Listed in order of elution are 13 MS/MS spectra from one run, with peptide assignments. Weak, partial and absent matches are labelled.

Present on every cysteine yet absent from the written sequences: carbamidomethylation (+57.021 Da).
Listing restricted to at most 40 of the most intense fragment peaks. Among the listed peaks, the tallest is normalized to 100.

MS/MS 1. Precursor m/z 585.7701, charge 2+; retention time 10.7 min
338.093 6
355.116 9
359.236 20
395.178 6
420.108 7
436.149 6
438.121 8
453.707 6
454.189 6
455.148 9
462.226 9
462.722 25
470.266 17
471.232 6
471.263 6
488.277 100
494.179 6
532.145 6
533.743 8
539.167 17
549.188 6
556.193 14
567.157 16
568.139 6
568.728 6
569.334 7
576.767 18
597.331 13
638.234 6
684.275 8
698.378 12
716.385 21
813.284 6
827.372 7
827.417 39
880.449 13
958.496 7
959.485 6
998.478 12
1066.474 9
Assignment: DGGNQ(-nh3)EVEIAR
Chance of being right: 60%
Competing matches: DGGN(-nh3)QEVEIAR (confidence 15%)
Too few site-determining ions to place the modification firmly.
Observed mass: 1169.526 Da
Labelled peaks, assuming the first:
338.093 6 unassigned
355.116 9 unassigned
359.236 20 y3
395.178 6 unassigned
420.108 7 unassigned
436.149 6 unassigned
438.121 8 b5-NH3
453.707 6 unassigned
454.189 6 NQ(-nh3)EV internal
455.148 9 b5
462.226 9 y8-H2O^2+
462.722 25 y8-NH3^2+
470.266 17 y4-H2O
471.232 6 y8^2+
471.263 6 unassigned
488.277 100 y4
494.179 6 unassigned
532.145 6 unassigned
533.743 8 unassigned
539.167 17 unassigned
549.188 6 unassigned
556.193 14 unassigned
567.157 16 b6-NH3
568.139 6 unassigned
568.728 6 unassigned
569.334 7 y5-H2O
576.767 18 precursor-H2O^2+
597.331 13 unassigned
638.234 6 unassigned
684.275 8 unassigned
698.378 12 y6-H2O
716.385 21 y6
813.284 6 unassigned
827.372 7 unassigned
827.417 39 y7
880.449 13 unassigned
958.496 7 unassigned
959.485 6 unassigned
998.478 12 y9
1066.474 9 unassigned

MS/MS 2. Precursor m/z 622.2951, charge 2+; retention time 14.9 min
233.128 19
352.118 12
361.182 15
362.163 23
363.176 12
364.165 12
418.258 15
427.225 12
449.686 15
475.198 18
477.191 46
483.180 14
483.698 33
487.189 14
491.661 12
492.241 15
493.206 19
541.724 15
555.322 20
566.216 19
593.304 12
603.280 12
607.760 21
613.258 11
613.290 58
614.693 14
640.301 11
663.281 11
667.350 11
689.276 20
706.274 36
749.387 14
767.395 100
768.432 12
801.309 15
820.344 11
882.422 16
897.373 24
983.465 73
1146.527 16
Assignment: PYTDPDHASLK
Chance of being right: 99%
Competing matches: none
Chemical formula: C55H82N14O19 | Monoisotopic mass: 1242.5881 Da | Precursor error: -10.0 ppm | Intensity explained: 57% | Observed mass: 1242.576 Da | Order taken from the database: P5-D6, S9-K11
Labelled peaks:
233.128 19 a2
352.118 12 unassigned
361.182 15 unassigned
362.163 23 b3
363.176 12 unassigned
364.165 12 unassigned
418.258 15 y4
427.225 12 unassigned
449.686 15 unassigned
475.198 18 unassigned
477.191 46 b4
483.180 14 unassigned
483.698 33 b9-H2O^2+
487.189 14 unassigned
491.661 12 unassigned
492.241 15 y9^2+
493.206 19 unassigned
541.724 15 unassigned
555.322 20 y5
566.216 19 unassigned
593.304 12 unassigned
603.280 12 unassigned
607.760 21 unassigned
613.258 11 unassigned
613.290 58 precursor-H2O^2+
614.693 14 unassigned
640.301 11 unassigned
663.281 11 unassigned
667.350 11 unassigned
689.276 20 b6
706.274 36 unassigned
749.387 14 y7-H2O
767.395 100 y7
768.432 12 unassigned
801.309 15 unassigned
820.344 11 unassigned
882.422 16 y8
897.373 24 b8
983.465 73 y9
1146.527 16 y10

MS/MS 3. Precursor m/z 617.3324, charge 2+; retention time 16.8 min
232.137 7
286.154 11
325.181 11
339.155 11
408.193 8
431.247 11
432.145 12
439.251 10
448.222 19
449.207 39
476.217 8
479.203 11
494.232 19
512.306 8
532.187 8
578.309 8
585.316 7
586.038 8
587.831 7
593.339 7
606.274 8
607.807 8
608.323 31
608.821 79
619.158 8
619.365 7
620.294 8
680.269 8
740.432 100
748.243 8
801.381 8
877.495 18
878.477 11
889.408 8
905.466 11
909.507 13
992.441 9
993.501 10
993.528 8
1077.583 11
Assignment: QLDHPNLIQR
Chance of being right: 35%
Competing matches: none
Observed mass: 1232.650 Da
Labelled peaks:
232.137 7 unassigned
286.154 11 y2-NH3
325.181 11 unassigned
339.155 11 unassigned
408.193 8 unassigned
431.247 11 unassigned
432.145 12 unassigned
439.251 10 y7^2+
448.222 19 unassigned
449.207 39 unassigned
476.217 8 b4-H2O
479.203 11 unassigned
494.232 19 b4
512.306 8 unassigned
532.187 8 unassigned
578.309 8 unassigned
585.316 7 unassigned
586.038 8 unassigned
587.831 7 unassigned
593.339 7 unassigned
606.274 8 unassigned
607.807 8 unassigned
608.323 31 precursor-H2O^2+
608.821 79 precursor-NH3^2+
619.158 8 unassigned
619.365 7 unassigned
620.294 8 unassigned
680.269 8 unassigned
740.432 100 y6
748.243 8 unassigned
801.381 8 b7-NH3
877.495 18 y7
878.477 11 unassigned
889.408 8 unassigned
905.466 11 unassigned
909.507 13 unassigned
992.441 9 unassigned
993.501 10 unassigned
993.528 8 unassigned
1077.583 11 unassigned

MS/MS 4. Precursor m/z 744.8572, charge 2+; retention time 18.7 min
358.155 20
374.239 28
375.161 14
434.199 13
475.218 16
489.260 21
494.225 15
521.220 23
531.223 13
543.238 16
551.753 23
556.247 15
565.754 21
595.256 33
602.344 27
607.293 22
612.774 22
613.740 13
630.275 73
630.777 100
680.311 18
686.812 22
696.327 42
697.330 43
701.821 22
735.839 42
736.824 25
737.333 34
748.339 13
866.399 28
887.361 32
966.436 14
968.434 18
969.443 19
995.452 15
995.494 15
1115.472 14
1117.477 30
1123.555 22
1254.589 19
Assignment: PHMQTYEIDLNK
Chance of being right: 99%
Competing matches: none
Chemical formula: C65H101N17O21S | Monoisotopic mass: 1487.7079 Da | Precursor error: -5.4 ppm | Intensity explained: 29% | Observed mass: 1487.700 Da | Order taken from the database: Y6-E7, L10-K12
Labelled peaks:
358.155 20 EID internal
374.239 28 y3
375.161 14 unassigned
434.199 13 unassigned
475.218 16 unassigned
489.260 21 y4
494.225 15 unassigned
521.220 23 YEID internal
531.223 13 unassigned
543.238 16 unassigned
551.753 23 unassigned
556.247 15 unassigned
565.754 21 unassigned
595.256 33 b5
602.344 27 y5
607.293 22 unassigned
612.774 22 unassigned
613.740 13 unassigned
630.275 73 unassigned
630.777 100 unassigned
680.311 18 unassigned
686.812 22 unassigned
696.327 42 y11^2+
697.330 43 unassigned
701.821 22 unassigned
735.839 42 unassigned
736.824 25 unassigned
737.333 34 unassigned
748.339 13 unassigned
866.399 28 unassigned
887.361 32 b7
966.436 14 unassigned
968.434 18 unassigned
969.443 19 unassigned
995.452 15 unassigned
995.494 15 y8
1115.472 14 b9
1117.477 30 unassigned
1123.555 22 y9
1254.589 19 y10

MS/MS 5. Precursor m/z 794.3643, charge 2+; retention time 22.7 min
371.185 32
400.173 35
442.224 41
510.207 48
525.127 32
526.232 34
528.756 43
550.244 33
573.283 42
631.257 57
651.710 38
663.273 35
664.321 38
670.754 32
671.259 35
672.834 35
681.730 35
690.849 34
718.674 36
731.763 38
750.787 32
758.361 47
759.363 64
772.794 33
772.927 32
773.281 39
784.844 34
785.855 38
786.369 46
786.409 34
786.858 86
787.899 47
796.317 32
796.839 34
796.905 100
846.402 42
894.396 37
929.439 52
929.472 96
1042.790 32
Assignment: MEFNHGPQLQCVK
Chance of being right: 40%
Competing matches: none
Observed mass: 1586.714 Da
Labelled peaks:
371.185 32 unassigned
400.173 35 unassigned
442.224 41 unassigned
510.207 48 unassigned
525.127 32 unassigned
526.232 34 unassigned
528.756 43 unassigned
550.244 33 unassigned
573.283 42 unassigned
631.257 57 unassigned
651.710 38 unassigned
663.273 35 b11-NH3^2+
664.321 38 y11^2+
670.754 32 unassigned
671.259 35 unassigned
672.834 35 unassigned
681.730 35 unassigned
690.849 34 unassigned
718.674 36 unassigned
731.763 38 unassigned
750.787 32 unassigned
758.361 47 unassigned
759.363 64 unassigned
772.794 33 unassigned
772.927 32 unassigned
773.281 39 unassigned
784.844 34 unassigned
785.855 38 precursor-NH3^2+
786.369 46 unassigned
786.409 34 unassigned
786.858 86 unassigned
787.899 47 unassigned
796.317 32 b7-NH3
796.839 34 unassigned
796.905 100 unassigned
846.402 42 unassigned
894.396 37 unassigned
929.439 52 unassigned
929.472 96 y8
1042.790 32 unassigned

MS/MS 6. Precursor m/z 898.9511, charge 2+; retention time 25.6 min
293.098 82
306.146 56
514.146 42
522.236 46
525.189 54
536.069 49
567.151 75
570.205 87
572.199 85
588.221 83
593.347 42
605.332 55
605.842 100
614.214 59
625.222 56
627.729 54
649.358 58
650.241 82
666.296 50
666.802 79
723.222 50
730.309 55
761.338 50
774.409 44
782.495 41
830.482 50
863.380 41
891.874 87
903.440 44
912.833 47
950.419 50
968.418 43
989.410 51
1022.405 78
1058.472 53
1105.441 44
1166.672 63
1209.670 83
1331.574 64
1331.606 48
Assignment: ENEQSPPVSPKSVVEK(carb)
Chance of being right: 15%
Competing matches: ENEQSPPVSPK(carb)SVVEK (confidence 10%)
Too few site-determining ions to place the modification firmly.
Observed mass: 1795.888 Da
Labelled peaks, assuming the first:
293.098 82 unassigned
306.146 56 unassigned
514.146 42 unassigned
522.236 46 unassigned
525.189 54 unassigned
536.069 49 unassigned
567.151 75 unassigned
570.205 87 b5-H2O
572.199 85 unassigned
588.221 83 b5
593.347 42 unassigned
605.332 55 unassigned
605.842 100 unassigned
614.214 59 unassigned
625.222 56 unassigned
627.729 54 unassigned
649.358 58 unassigned
650.241 82 unassigned
666.296 50 unassigned
666.802 79 unassigned
723.222 50 unassigned
730.309 55 unassigned
761.338 50 unassigned
774.409 44 unassigned
782.495 41 unassigned
830.482 50 unassigned
863.380 41 b8-H2O
891.874 87 unassigned
903.440 44 unassigned
912.833 47 unassigned
950.419 50 b9-H2O
968.418 43 b9
989.410 51 unassigned
1022.405 78 unassigned
1058.472 53 unassigned
1105.441 44 unassigned
1166.672 63 unassigned
1209.670 83 y11
1331.574 64 unassigned
1331.606 48 unassigned

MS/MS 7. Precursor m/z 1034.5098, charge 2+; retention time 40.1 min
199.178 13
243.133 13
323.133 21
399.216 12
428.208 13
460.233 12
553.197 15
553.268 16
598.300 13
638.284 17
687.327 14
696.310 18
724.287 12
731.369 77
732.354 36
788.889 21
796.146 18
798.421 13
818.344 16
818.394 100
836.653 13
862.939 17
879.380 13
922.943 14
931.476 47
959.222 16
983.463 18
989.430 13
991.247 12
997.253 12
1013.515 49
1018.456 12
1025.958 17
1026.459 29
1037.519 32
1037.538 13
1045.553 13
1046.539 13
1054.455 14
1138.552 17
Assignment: LETMYK(carb)SQLLSPGQTSNK
Chance of being right: 40%
Competing matches: none
Observed mass: 2067.005 Da
Labelled peaks:
199.178 13 unassigned
243.133 13 b2
323.133 21 unassigned
399.216 12 unassigned
428.208 13 unassigned
460.233 12 unassigned
553.197 15 unassigned
553.268 16 unassigned
598.300 13 unassigned
638.284 17 b5
687.327 14 unassigned
696.310 18 unassigned
724.287 12 unassigned
731.369 77 y7
732.354 36 unassigned
788.889 21 y14-NH3^2+
796.146 18 unassigned
798.421 13 unassigned
818.344 16 unassigned
818.394 100 y8
836.653 13 unassigned
862.939 17 y15^2+
879.380 13 b7-NH3
922.943 14 unassigned
931.476 47 y9
959.222 16 unassigned
983.463 18 unassigned
989.430 13 unassigned
991.247 12 unassigned
997.253 12 unassigned
1013.515 49 unassigned
1018.456 12 unassigned
1025.958 17 unassigned
1026.459 29 unassigned
1037.519 32 unassigned
1037.538 13 unassigned
1045.553 13 unassigned
1046.539 13 unassigned
1054.455 14 unassigned
1138.552 17 unassigned

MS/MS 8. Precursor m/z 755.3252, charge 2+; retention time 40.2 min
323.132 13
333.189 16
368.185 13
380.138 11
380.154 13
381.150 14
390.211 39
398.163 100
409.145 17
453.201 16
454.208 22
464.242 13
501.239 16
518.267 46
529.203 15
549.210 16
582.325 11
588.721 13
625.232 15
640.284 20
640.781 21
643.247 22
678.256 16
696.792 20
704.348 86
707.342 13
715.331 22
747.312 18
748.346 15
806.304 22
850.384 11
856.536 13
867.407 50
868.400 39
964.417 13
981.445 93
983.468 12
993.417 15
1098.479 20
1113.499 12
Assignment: (pyro)-ETQGMNYWQGWK
Chance of being right: 75%
Competing matches: none
Observed mass: 1508.636 Da
Labelled peaks:
323.132 13 b3-H2O
333.189 16 y2
368.185 13 unassigned
380.138 11 unassigned
380.154 13 b4-H2O
381.150 14 unassigned
390.211 39 y3
398.163 100 b4
409.145 17 unassigned
453.201 16 unassigned
454.208 22 unassigned
464.242 13 unassigned
501.239 16 y4-NH3
518.267 46 y4
529.203 15 b5
549.210 16 unassigned
582.325 11 unassigned
588.721 13 unassigned
625.232 15 b6-H2O
640.284 20 unassigned
640.781 21 y10-NH3^2+
643.247 22 b6
678.256 16 unassigned
696.792 20 unassigned
704.348 86 y5
707.342 13 unassigned
715.331 22 unassigned
747.312 18 unassigned
748.346 15 unassigned
806.304 22 b7
850.384 11 y6-NH3
856.536 13 unassigned
867.407 50 y6
868.400 39 unassigned
964.417 13 y7-NH3
981.445 93 y7
983.468 12 unassigned
993.417 15 unassigned
1098.479 20 unassigned
1113.499 12 unassigned

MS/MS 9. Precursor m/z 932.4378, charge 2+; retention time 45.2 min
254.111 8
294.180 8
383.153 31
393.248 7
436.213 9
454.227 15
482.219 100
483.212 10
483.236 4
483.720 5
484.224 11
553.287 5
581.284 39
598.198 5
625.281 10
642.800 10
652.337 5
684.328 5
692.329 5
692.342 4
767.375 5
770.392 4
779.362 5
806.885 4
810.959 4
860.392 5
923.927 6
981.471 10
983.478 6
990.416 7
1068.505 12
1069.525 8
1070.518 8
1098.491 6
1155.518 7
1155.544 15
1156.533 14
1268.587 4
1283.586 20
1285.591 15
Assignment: VN(-nh3)GEVVQSSNTNQMVFK
Chance of being right: 70%
Competing matches: none
Observed mass: 1862.861 Da
Labelled peaks:
254.111 8 b3
294.180 8 y2
383.153 31 b4
393.248 7 y3
436.213 9 unassigned
454.227 15 a5
482.219 100 b5
483.212 10 unassigned
483.236 4 unassigned
483.720 5 unassigned
484.224 11 unassigned
553.287 5 unassigned
581.284 39 b6
598.198 5 unassigned
625.281 10 unassigned
642.800 10 unassigned
652.337 5 y5
684.328 5 unassigned
692.329 5 b7-NH3
692.342 4 unassigned
767.375 5 unassigned
770.392 4 unassigned
779.362 5 b8-NH3
806.885 4 unassigned
810.959 4 unassigned
860.392 5 unassigned
923.927 6 precursor-NH3^2+
981.471 10 y8
983.478 6 unassigned
990.416 7 unassigned
1068.505 12 y9
1069.525 8 unassigned
1070.518 8 unassigned
1098.491 6 b11
1155.518 7 unassigned
1155.544 15 y10
1156.533 14 unassigned
1268.587 4 unassigned
1283.586 20 y11
1285.591 15 unassigned

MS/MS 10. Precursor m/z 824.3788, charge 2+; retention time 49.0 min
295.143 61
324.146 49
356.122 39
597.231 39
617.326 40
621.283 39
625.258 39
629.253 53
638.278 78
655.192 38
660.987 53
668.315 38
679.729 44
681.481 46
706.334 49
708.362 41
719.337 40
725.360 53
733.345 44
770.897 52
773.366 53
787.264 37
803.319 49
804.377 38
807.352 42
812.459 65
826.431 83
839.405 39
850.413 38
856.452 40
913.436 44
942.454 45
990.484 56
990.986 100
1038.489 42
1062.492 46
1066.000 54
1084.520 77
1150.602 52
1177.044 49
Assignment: FFQYDTLCESKPL
Chance of being right: 40%
Competing matches: none
Observed mass: 1646.743 Da
Labelled peaks:
295.143 61 b2
324.146 49 unassigned
356.122 39 unassigned
597.231 39 unassigned
617.326 40 unassigned
621.283 39 unassigned
625.258 39 unassigned
629.253 53 unassigned
638.278 78 unassigned
655.192 38 unassigned
660.987 53 unassigned
668.315 38 y11-H2O^2+
679.729 44 unassigned
681.481 46 unassigned
706.334 49 unassigned
708.362 41 unassigned
719.337 40 unassigned
725.360 53 unassigned
733.345 44 y6
770.897 52 unassigned
773.366 53 unassigned
787.264 37 unassigned
803.319 49 unassigned
804.377 38 unassigned
807.352 42 unassigned
812.459 65 unassigned
826.431 83 unassigned
839.405 39 unassigned
850.413 38 unassigned
856.452 40 unassigned
913.436 44 unassigned
942.454 45 unassigned
990.484 56 unassigned
990.986 100 unassigned
1038.489 42 unassigned
1062.492 46 y9
1066.000 54 unassigned
1084.520 77 unassigned
1150.602 52 unassigned
1177.044 49 unassigned

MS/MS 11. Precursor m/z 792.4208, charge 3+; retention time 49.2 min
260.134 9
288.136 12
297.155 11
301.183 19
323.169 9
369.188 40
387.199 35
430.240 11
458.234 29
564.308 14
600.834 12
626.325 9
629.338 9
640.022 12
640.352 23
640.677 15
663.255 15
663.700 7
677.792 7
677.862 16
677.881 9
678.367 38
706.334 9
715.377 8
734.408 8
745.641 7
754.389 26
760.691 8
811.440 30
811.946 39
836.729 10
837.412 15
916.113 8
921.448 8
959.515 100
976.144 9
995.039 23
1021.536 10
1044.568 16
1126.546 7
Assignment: WTAAPPQPGLPGPATYKPELPGK picked at isotope +2
Chance of being right: 90%
Competing matches: none
Chemical formula: C112H169N27O30 | Monoisotopic mass: 2372.2529 Da | Intensity explained: 24% | Observed mass: 2374.241 Da (M+2 peak) | Order taken from the database: W1-T2, A3-Q7, P8-G9, P13-K17, P18-L20, P21-K23
Labelled peaks:
260.134 9 a2
288.136 12 b2
297.155 11 unassigned
301.183 19 y3
323.169 9 unassigned
369.188 40 unassigned
387.199 35 unassigned
430.240 11 unassigned
458.234 29 unassigned
564.308 14 unassigned
600.834 12 y11^2+
626.325 9 unassigned
629.338 9 y12^2+
640.022 12 unassigned
640.352 23 y6
640.677 15 unassigned
663.255 15 unassigned
663.700 7 unassigned
677.792 7 unassigned
677.862 16 unassigned
677.881 9 y13^2+
678.367 38 unassigned
706.334 9 unassigned
715.377 8 unassigned
734.408 8 y14^2+
745.641 7 unassigned
754.389 26 unassigned
760.691 8 unassigned
811.440 30 y16^2+
811.946 39 y16^2+ iso1
836.729 10 unassigned
837.412 15 unassigned
916.113 8 unassigned
921.448 8 unassigned
959.515 100 unassigned
976.144 9 unassigned
995.039 23 unassigned
1021.536 10 unassigned
1044.568 16 unassigned
1126.546 7 unassigned

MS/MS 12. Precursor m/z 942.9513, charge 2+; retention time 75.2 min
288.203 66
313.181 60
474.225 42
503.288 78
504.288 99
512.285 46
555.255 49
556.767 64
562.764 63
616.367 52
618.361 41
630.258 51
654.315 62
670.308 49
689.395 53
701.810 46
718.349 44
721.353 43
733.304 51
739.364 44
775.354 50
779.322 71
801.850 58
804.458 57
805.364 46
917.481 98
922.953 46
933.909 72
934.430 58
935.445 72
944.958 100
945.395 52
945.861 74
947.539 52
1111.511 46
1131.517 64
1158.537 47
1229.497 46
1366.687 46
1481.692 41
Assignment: SGLM(ox)DVNSFDWLSQLR picked at isotope +1
Chance of being right: 40%
Competing matches: none
Observed mass: 1883.888 Da (M+1 peak)
Labelled peaks:
288.203 66 y2
313.181 60 unassigned
474.225 42 unassigned
503.288 78 y4
504.288 99 y4 iso1
512.285 46 unassigned
555.255 49 unassigned
556.767 64 unassigned
562.764 63 unassigned
616.367 52 y5
618.361 41 unassigned
630.258 51 unassigned
654.315 62 unassigned
670.308 49 unassigned
689.395 53 unassigned
701.810 46 unassigned
718.349 44 unassigned
721.353 43 unassigned
733.304 51 b7
739.364 44 unassigned
775.354 50 unassigned
779.322 71 unassigned
801.850 58 unassigned
804.458 57 unassigned
805.364 46 y13-NH3^2+
917.481 98 y7
922.953 46 unassigned
933.909 72 precursor-NH3^2+
934.430 58 unassigned
935.445 72 unassigned
944.958 100 unassigned
945.395 52 unassigned
945.861 74 unassigned
947.539 52 unassigned
1111.511 46 unassigned
1131.517 64 unassigned
1158.537 47 unassigned
1229.497 46 unassigned
1366.687 46 unassigned
1481.692 41 unassigned

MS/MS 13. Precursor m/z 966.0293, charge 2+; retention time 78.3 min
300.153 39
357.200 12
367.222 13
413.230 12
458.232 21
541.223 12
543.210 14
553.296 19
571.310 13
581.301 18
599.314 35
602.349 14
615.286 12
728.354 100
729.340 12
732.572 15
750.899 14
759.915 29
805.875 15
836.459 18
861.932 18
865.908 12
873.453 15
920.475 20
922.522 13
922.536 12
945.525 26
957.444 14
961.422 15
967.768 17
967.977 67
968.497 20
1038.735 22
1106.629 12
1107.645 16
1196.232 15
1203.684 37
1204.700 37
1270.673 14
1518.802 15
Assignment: ELGIWEPLAVKLQTYK(carb)
Chance of being right: 25%
Competing matches: ELGIWEPLAVK(carb)LQTYK (confidence 5%)
Too few site-determining ions to place the modification firmly.
Observed mass: 1930.044 Da
Labelled peaks, assuming the first:
300.153 39 b3
357.200 12 unassigned
367.222 13 unassigned
413.230 12 b4
458.232 21 unassigned
541.223 12 unassigned
543.210 14 unassigned
553.296 19 unassigned
571.310 13 unassigned
581.301 18 b5-H2O
599.314 35 b5
602.349 14 y10^2+
615.286 12 unassigned
728.354 100 b6
729.340 12 unassigned
732.572 15 unassigned
750.899 14 y12-H2O^2+
759.915 29 y12^2+
805.875 15 unassigned
836.459 18 y14-NH3^2+
861.932 18 unassigned
865.908 12 unassigned
873.453 15 unassigned
920.475 20 b8-H2O
922.522 13 unassigned
922.536 12 y7
945.525 26 unassigned
957.444 14 unassigned
961.422 15 unassigned
967.768 17 unassigned
967.977 67 unassigned
968.497 20 unassigned
1038.735 22 unassigned
1106.629 12 unassigned
1107.645 16 unassigned
1196.232 15 unassigned
1203.684 37 y10
1204.700 37 unassigned
1270.673 14 unassigned
1518.802 15 y12

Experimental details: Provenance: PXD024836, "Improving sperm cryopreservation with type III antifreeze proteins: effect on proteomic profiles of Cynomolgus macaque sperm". Recorded for this sample: organism: Macaca fascicularis; material: sperm. Protease used: trypsin. Data acquired on timsTOF Pro.